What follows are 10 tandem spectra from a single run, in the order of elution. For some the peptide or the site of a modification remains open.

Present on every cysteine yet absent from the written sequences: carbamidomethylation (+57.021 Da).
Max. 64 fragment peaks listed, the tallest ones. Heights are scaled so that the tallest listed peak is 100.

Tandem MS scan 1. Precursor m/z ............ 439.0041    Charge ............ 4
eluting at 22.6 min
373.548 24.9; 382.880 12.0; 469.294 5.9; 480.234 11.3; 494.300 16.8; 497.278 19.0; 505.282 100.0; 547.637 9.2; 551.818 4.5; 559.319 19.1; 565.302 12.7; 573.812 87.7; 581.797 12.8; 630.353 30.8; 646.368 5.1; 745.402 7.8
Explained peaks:
494.300 → y4
505.282 → b9++
573.812 → b10++
382.880 → b10+++
630.353 → b11++
565.302 → b10-NH3++
745.402 → b13-H2O++
Interpretation: LNRPSIRGDHLFTVK
Assignment confidence: low

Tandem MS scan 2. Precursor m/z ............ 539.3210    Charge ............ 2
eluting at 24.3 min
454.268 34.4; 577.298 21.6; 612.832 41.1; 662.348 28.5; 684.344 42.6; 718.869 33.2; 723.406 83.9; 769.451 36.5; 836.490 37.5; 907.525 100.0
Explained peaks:
723.406 → y6
836.490 → y7
907.525 → y8
454.268 → y8++
Interpretation: AVAIVSKFDK
Assignment confidence: fairly high
PTMs: none; Explained intensity: 56%

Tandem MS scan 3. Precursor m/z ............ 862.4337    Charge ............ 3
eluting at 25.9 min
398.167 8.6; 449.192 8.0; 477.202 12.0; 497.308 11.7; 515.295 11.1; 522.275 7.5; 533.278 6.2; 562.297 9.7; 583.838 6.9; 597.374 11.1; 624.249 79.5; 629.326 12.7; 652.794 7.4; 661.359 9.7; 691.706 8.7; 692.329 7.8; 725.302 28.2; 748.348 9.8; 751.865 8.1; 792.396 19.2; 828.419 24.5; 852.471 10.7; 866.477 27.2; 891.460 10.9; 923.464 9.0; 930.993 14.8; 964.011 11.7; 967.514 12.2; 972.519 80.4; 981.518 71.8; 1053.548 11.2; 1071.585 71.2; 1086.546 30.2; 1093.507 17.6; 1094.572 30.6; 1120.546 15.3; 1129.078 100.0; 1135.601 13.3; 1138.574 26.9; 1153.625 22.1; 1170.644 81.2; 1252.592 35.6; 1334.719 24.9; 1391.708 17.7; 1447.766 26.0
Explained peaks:
624.249 → y5
725.302 → y6
1252.592 → y11
597.374 → b5
972.519 → b9
1071.585 → b10
1170.644 → b11
1447.766 → b13
866.477 → b16++
930.993 → b17++
981.518 → b18++
1094.572 → b20++
1053.548 → b10-H2O
1153.625 → b11-NH3
1129.078 → b21-H2O++
477.202 → int(PESY)
Interpretation: LKNLQNSSSVVYNKGVETPESYE
Assignment confidence: fairly high
PTMs: none; Explained intensity: 65%

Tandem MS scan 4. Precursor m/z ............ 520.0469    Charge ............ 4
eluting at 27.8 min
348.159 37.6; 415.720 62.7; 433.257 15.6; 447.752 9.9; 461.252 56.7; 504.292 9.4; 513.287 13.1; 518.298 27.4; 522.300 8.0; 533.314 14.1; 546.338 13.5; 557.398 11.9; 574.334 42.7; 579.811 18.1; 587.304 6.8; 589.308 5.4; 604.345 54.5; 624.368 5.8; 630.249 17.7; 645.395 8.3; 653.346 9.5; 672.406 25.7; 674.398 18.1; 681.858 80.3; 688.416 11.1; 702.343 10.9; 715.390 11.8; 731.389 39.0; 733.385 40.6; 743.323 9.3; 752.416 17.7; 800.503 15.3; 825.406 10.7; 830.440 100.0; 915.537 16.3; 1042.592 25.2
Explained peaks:
533.314 → y4
604.345 → y5
733.385 → y6
830.440 → y7
415.720 → y7++
1042.592 → y9
752.416 → y13++
461.252 → b4
574.334 → b5
518.298 → b9++
624.368 → b11++
587.304 → y5-NH3
513.287 → y9-NH3++
433.257 → a4
546.338 → a5
674.398 → int(PNHILV)
Interpretation: [Gln->pyro-Glu]-QHVIIPNHILVPEAERTK
Assignment confidence: fairly high
PTMs: cyclisation to pyroglutamate on the N-terminus; Explained intensity: 58%

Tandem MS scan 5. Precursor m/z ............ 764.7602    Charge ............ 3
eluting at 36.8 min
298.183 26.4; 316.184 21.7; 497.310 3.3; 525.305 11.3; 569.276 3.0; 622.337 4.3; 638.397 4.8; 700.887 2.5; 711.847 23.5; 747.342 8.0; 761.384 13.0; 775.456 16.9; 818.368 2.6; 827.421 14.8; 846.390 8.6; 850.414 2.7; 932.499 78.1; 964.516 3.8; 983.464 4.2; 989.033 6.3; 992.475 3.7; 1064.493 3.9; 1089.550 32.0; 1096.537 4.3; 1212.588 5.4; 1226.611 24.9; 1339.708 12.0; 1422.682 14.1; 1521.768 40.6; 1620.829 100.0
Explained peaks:
992.475 → y8
1089.550 → y9
1226.611 → y10
1339.708 → y11
827.421 → y14++
932.499 → y16++
989.033 → y17++
316.184 → b3
525.305 → int(PITNV)
Interpretation: TLTIPITNVIHPEYEEVVPK
Assignment confidence: fairly high
PTMs: none; Explained intensity: 41%; Species: Arabidopsis thaliana

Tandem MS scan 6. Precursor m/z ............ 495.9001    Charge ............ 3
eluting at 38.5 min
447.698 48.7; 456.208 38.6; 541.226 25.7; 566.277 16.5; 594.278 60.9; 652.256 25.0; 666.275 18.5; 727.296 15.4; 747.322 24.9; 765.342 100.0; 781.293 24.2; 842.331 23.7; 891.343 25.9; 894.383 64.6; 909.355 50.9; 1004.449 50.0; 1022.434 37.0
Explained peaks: no ion series assigned
Interpretation: no peptide assigned

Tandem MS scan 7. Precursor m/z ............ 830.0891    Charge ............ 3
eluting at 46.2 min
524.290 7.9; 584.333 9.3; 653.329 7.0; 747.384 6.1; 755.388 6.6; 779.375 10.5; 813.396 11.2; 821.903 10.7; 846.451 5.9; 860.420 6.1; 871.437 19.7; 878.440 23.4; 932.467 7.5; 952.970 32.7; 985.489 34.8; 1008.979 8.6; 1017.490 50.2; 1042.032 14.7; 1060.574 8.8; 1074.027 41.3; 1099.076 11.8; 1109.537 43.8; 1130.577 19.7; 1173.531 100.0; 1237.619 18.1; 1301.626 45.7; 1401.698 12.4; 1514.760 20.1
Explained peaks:
524.290 → y4
653.329 → y5
1173.531 → y9
1301.626 → y10
1514.760 → y12
821.903 → y13++
871.437 → y14++
952.970 → y15++
1017.490 → y16++
1074.027 → y17++
1130.577 → y18++
584.333 → b5
747.384 → b6
846.451 → b7
1109.537 → y9-CH4SO
813.396 → y13-NH3++
985.489 → y16-CH4SO++
1008.979 → y16-NH3++
1042.032 → y17-CH4SO++
Interpretation: DILLEYVQNVKPEFM[Oxidation]EMFVK
Assignment confidence: high
PTMs: oxidation on M15; Explained intensity: 82%

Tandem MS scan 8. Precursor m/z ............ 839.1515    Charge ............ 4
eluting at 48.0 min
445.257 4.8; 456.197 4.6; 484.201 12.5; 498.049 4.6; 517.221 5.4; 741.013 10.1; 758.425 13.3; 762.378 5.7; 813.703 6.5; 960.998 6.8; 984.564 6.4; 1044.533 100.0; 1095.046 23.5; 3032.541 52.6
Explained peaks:
1044.533 → y17++
1095.046 → y18++
484.201 → b3
456.197 → a3
Interpretation: [Gln->pyro-Glu]-QWWFGGGTDFTPAYIFEEDVKHFHSIQK
Assignment confidence: low

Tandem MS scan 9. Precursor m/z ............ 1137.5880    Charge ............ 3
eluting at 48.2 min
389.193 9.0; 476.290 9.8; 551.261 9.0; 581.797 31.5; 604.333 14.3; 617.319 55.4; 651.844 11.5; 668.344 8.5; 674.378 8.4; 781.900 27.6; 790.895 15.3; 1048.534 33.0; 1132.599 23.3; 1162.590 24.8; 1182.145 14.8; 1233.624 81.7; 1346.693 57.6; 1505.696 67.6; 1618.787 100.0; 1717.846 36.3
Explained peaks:
604.333 → y5
1132.599 → y10
1505.696 → y13
1618.787 → y14
1717.846 → y15
1048.534 → b10
1162.590 → b11
581.797 → b11++
1233.624 → b12
617.319 → b12++
1346.693 → b13
790.895 → b15++
781.900 → b15-H2O++
Interpretation: LGLAEHIQDANAIFSLVLDEEDVNSIQEVTK
Assignment confidence: fairly high
PTMs: none; Explained intensity: 89%

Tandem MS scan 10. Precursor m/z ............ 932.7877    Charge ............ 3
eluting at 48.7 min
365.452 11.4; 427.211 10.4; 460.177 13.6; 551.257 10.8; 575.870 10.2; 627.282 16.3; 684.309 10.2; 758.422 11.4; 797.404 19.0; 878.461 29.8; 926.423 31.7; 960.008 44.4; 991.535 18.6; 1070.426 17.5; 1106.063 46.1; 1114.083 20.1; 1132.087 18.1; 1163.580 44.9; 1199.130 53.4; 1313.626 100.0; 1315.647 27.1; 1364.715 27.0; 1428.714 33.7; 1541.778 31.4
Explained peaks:
627.282 → y5
926.423 → y8
1315.647 → y11
1428.714 → y12
1541.778 → y13
878.461 → y15++
960.008 → y16++
1106.063 → y18++
1163.580 → y19++
1313.626 → y22++
1364.715 → y12-CH4SO
Interpretation: AVDGQDEYYTLILNFKEAVFGM[Oxidation]EK
Assignment confidence: fairly high
PTMs: oxidation on M22; Explained intensity: 66%

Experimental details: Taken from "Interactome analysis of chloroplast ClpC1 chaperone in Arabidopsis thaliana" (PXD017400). The sample was prepared from Arabidopsis thaliana. Recorded for this sample: material: rosette leaf, StrepTactin affinity eluate. Protease for the digest: trypsin. Instrument for these spectra: Q Exactive.